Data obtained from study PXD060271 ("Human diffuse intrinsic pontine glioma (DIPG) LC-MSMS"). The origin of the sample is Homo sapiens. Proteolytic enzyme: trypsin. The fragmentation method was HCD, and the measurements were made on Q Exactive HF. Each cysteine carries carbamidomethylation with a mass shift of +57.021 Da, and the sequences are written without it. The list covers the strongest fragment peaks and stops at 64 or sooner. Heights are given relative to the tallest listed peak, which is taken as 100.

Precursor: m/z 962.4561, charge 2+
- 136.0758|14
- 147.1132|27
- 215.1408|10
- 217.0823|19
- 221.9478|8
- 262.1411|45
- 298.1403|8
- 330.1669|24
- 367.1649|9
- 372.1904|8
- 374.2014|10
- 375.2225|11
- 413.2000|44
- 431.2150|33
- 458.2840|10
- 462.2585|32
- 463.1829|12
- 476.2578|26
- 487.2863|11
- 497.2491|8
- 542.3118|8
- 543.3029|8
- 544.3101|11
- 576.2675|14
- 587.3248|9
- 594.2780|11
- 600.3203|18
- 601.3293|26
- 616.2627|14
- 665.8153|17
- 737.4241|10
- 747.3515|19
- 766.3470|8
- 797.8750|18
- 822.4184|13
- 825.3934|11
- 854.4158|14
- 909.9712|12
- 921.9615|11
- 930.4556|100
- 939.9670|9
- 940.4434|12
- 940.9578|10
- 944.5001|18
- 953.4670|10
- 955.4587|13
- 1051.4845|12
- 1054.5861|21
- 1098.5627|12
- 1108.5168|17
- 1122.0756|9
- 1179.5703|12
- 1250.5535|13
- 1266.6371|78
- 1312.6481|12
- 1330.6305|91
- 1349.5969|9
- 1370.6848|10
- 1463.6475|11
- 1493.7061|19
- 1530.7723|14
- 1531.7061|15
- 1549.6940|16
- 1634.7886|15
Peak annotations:
m/z 147.1132: y1
m/z 262.1411: y2
m/z 375.2225: y3
m/z 462.2585: y4
m/z 1330.6305: y12
m/z 665.8153: y12²⁺
m/z 1493.7061: y13
m/z 747.3515: y13²⁺
m/z 797.8750: y14²⁺
m/z 854.4158: y15²⁺
m/z 217.0823: b2
m/z 330.1669: b3
m/z 431.2150: b4
m/z 594.2780: b5
m/z 1549.6940: b14
m/z 940.4434: y8-H2O
m/z 1266.6371: y12-CH4SO
m/z 822.4184: y15-CH4SO²⁺
m/z 413.2000: b4-H2O
m/z 576.2675: b5-H2O
m/z 930.4556: prec-CH4SO²⁺
m/z 953.4670: prec-H2O²⁺
m/z 215.1408: int IT
m/z 136.0758: immonium Y
Proposed sequence: TDITYPAGFM[+15.9949]DVISIDK plus a sodium ion in place of a proton (+21.982 Da), site not determined (prob. 90%)
Protein match: Small ribosomal subunit protein eS4, X isoform (RPS4X, P62701); Residues: 78-94; Species: Homo sapiens; Precursor neutral mass: 1922.898 Da